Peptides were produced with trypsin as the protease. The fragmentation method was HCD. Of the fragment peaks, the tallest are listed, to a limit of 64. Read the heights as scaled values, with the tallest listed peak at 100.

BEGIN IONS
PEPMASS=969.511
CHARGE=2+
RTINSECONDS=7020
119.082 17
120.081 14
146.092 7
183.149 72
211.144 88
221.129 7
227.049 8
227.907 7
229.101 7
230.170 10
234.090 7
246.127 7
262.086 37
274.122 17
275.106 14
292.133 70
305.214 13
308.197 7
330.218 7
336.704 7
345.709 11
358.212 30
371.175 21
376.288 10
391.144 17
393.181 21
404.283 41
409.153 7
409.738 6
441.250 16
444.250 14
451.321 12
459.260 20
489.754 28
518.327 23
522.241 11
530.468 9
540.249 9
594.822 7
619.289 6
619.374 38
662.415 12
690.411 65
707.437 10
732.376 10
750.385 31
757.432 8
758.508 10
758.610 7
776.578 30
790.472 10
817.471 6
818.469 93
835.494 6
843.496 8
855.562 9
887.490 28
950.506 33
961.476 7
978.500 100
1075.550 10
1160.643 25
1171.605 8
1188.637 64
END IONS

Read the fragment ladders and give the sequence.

Precursor m/z 969.511 at 2+ works out to 1937.007 Da neutral mass.

Start at 19.018 (water plus a proton) and follow the y series from the C-terminus:
y2 292.133: +273.115 = a gap (could be C(+57.02) + L/I, or S + W, in either order)
y3 393.181: +101.048 = T
y4 540.249: +147.068 = F
y6 750.385: +210.136 = a gap (could be L/I + P, in either order)
Whole peptide (MH+) minus the last y ion: 1187.63 = a gap of unknown composition

b ladder (N-terminus first), start = proton (1.007):
b1 404.283: +403.276 = V with the terminal +304.21
b2 518.327: +114.044 = N
b3 619.374: +101.047 = T
b4 690.411: +71.037 = A
b5 818.469: +128.058 = Q
b6 978.500: +160.031 = C(+57.02)
b7 1075.550: +97.050 = P
b8 1188.637: +113.087 = L/I

Reading, N- to C-terminus: (+304.21)-VNTAQC(+57.02)PL<210.136>FT<273.115> (unresolved stretches are given as masses). L stands for leucine or isoleucine, which have the same mass.

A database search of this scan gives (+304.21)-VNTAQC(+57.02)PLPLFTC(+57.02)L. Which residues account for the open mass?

PL weighs 210.137, for the gap of 210.136.
C(+57.02)L weighs 273.115, for the gap of 273.115.
The peptide's calculated mass is 1937.008 Da.

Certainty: almost certain
Peaks accounted for:
Imm-F 120.081
int PL-CO 183.149
int PL 211.144
int TC(+57.02)-CO 234.090
int TC(+57.02) 262.086
y2-H2O 274.122
y2 292.133
intact tag 305.214
int PLP 308.197
int PLF 358.212
int C(+57.02)PL 371.175
a1 376.288
int FTC(+57.02)-H2O 391.144
y3 393.181
b1 404.283
int FTC(+57.02) 409.153
int PLFT 459.260
b2 518.327
y4-H2O 522.241
y4 540.249
int PLFTC(+57.02) 619.289
b3 619.374
a4 662.415
b4 690.411
y6-H2O 732.376
y6 750.385
a5 790.472
b5 818.469
a6 950.506
b6-NH3 961.476
b6 978.500
b7 1075.550
a8 1160.643
b8-NH3 1171.605
b8 1188.637